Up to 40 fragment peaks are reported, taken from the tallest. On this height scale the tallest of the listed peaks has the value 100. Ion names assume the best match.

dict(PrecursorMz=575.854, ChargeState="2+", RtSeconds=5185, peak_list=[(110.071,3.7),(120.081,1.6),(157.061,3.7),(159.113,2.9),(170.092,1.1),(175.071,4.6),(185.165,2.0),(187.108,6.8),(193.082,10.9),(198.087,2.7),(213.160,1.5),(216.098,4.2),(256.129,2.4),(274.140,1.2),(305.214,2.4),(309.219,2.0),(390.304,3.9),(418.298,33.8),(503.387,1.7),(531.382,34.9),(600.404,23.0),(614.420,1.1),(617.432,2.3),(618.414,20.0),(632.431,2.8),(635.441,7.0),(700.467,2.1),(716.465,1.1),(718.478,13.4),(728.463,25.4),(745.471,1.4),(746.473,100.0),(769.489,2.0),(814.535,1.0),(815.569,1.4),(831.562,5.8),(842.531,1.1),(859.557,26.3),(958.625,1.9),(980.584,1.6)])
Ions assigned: 193.082: y2, 418.298: b1, 531.382: b2, 618.414: b3, 746.473: b4, 859.557: b5, 958.625: b6, 175.071: y2-H2O, 274.140: y3-H2O, 600.404: b3-H2O, 728.463: b4-H2O, 842.531: b5-NH3, 390.304: a1, 503.387: a2, 718.478: a4, 831.562: a5, 159.113: internal VS-CO, 185.165: internal IV-CO, 187.108: internal VS, 198.087: internal SQ-H2O, 213.160: internal IV, 216.098: internal SQ, 305.214: cleaved tag
Possible identities: {"(tmtpro)-LISQIVSS": "99%"}
Modifications: a TMTpro tag on the N-terminus; Formula: C45[13C]7H92N10[15N]2O16; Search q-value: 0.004; Measured neutral mass: 1149.693 Da; Peptide ends: one end was not made by the enzyme; Order not shown by the fragments: none

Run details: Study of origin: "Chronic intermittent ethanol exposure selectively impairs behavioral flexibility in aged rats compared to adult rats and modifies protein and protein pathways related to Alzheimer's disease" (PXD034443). The sample derives from Rattus norvegicus. Sample conditions: material: hippocampus; time: aged (70 weeks old at start); tmt mix: ethanol gavage and water gavage rats; fraction: 13. Digest: trypsin. Acquisition instrument: Q Exactive HF.